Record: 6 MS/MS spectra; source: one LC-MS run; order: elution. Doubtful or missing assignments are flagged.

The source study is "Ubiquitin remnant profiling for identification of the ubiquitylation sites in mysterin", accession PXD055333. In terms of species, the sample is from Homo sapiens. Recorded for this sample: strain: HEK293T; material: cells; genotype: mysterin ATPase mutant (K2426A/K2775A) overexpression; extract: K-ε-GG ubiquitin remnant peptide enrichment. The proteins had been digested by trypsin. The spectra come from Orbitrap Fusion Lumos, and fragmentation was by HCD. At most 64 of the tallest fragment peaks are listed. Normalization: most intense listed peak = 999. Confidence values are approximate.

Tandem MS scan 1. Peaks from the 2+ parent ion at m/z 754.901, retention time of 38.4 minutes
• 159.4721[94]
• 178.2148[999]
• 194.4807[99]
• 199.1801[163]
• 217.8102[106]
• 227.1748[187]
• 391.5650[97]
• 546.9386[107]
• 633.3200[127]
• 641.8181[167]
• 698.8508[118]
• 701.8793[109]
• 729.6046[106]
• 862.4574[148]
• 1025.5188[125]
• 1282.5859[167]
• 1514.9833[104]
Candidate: LLEQYKEESK(gg)K
Match probability: 45%
Competing matches: LLEQYK(gg)EESKK (confidence 35%); LLEQYKEESKK(gg) (confidence 10%)
Same sequence; the site is what is uncertain.
Source protein: Heterogeneous nuclear ribonucleoprotein U (HNRNPU, Q00839); Protein's organism: Homo sapiens
Fragment ions for the first candidate: b2 (227.1748) | y9²⁺ (641.8181) | a2 (199.1801) | y6 (862.4574) | y7 (1025.5188)

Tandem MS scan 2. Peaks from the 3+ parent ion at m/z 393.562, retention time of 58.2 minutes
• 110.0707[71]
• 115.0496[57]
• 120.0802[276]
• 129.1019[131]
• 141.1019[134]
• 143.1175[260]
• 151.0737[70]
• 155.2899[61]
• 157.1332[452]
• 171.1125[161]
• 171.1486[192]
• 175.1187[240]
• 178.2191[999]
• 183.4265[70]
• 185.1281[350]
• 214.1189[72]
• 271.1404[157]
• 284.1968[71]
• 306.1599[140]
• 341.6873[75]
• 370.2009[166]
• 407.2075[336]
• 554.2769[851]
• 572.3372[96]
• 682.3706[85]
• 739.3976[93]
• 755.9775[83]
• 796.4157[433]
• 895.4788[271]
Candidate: LAVVK(gg)FTMR
Match probability: 99%
Calculated mass: 1177.6641 Da; Matched intensity: 60%; Bonds covered: 7 of 8; Source protein: Thioredoxin-like protein 1 (TXNL1, O43396); Protein's organism: Homo sapiens
Fragment ions: y4 (554.2769) | a2 (157.1332) | y5 (796.4157) | b2 (185.1281) | y3 (407.2075) | F immonium (120.0802) | y6 (895.4788) | AV-CO internal (143.1175) | y1 (175.1187) | AV internal (171.1125) | y2 (306.1599) | b3 (284.1968)

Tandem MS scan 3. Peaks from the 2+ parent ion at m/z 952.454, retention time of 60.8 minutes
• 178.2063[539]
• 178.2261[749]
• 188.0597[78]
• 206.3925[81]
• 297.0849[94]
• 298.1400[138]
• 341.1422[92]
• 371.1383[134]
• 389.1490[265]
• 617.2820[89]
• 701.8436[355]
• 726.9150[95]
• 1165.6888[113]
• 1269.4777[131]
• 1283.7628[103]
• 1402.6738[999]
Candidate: EC(cam)VLPGGETAGDMGK(gg)LR
Match probability: 60%
Fragment ions: y13 (1402.6738) | y13²⁺ (701.8436) | b3 (389.1490) | b3-H2O (371.1383)

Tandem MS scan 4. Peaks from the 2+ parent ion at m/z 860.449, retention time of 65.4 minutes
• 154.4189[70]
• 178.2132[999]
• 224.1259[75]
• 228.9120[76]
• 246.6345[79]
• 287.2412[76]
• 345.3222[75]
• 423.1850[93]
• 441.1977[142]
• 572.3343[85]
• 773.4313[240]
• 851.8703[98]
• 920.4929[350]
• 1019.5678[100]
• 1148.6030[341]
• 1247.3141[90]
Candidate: ELDTIEVFPTK(gg)SAR
Match probability: 90%
Calculated mass: 1718.8839 Da; Matched intensity: 39%; Bonds covered: 4 of 13; Source protein: Alpha/beta hydrolase domain-containing protein 17A (ABHD17A, Q96GS6); Protein's organism: Homo sapiens
Fragment ions: y7 (920.4929) | y9 (1148.6030) | y6 (773.4313) | b4-H2O (441.1977) | y8 (1019.5678)

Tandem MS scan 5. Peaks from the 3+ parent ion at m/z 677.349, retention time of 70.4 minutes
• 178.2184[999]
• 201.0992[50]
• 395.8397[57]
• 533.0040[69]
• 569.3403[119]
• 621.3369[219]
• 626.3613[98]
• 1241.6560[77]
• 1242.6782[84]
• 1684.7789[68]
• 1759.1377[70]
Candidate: EPATINYPFEK(gg)GPLSPR
Match probability: 60%
Fragment ions: y10²⁺ (621.3369) | y5 (569.3403) | y6 (626.3613) | y10 (1241.6560)

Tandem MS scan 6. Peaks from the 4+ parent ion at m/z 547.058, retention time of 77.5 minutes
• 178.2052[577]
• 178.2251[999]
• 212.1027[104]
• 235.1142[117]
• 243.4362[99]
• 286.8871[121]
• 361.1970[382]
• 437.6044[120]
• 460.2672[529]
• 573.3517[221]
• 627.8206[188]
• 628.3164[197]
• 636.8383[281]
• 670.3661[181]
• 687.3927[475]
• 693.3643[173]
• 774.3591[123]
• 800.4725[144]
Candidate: K(gg)LDTKQQTNTLLNLVWR
Match probability: 50%
Competing matches: KLDTK(gg)QQTNTLLNLVWR (confidence 40%)
Same sequence; the site is what is uncertain.
Source protein: Ubiquitin-protein ligase E3C (UBE3C, Q15386); Protein's organism: Homo sapiens
Fragment ions for the first candidate: y3 (460.2672) | y5 (687.3927) | y2 (361.1970) | b10²⁺ (636.8383) | y4 (573.3517) | b10-NH3²⁺ (628.3164) | b10-H2O²⁺ (627.8206) | y5-NH3 (670.3661) | b11²⁺ (693.3643) | y6 (800.4725)